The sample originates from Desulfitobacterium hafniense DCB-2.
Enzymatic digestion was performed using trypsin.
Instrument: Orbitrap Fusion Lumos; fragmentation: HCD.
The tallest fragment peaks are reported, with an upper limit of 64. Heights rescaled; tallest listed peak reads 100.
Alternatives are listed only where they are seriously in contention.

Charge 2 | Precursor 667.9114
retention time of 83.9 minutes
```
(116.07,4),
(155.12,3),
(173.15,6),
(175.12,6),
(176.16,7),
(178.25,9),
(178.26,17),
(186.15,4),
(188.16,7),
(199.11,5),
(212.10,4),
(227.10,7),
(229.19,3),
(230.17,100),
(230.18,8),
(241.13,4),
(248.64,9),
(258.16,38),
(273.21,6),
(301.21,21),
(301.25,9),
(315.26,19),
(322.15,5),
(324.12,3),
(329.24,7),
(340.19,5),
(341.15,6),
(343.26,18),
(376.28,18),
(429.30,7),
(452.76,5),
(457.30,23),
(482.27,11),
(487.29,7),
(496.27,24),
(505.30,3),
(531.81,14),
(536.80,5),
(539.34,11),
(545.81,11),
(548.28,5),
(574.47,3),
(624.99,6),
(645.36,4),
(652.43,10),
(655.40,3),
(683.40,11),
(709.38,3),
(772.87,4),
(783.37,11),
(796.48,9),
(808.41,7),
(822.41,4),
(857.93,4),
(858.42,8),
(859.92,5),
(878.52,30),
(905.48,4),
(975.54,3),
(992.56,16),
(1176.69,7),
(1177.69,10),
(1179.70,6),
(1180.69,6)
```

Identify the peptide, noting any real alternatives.
[TMT6plex]-INPELYK[TMT6plex] (95%)

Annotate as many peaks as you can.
{"intact tag": 230.17, "a1": 315.26, "internal-PEL": 340.19, "internal-NPE": 341.15, "b1": 343.26, "y1": 376.28, "a2": 429.30, "b2": 457.30, "y2": 539.34, "y3": 652.43, "a4": 655.40, "b4": 683.40, "b5": 796.48, "y5": 878.52, "y6-NH3": 975.54, "y6": 992.56}

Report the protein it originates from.
DUF4264 domain-containing protein (Dhaf_2979, B8FYS9), residues 18 to 24.

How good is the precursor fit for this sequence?
Calc. m/z 667.9078, error +5.3 ppm.

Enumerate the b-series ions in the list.
b1, b2, b4 and b5.

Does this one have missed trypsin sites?
None present.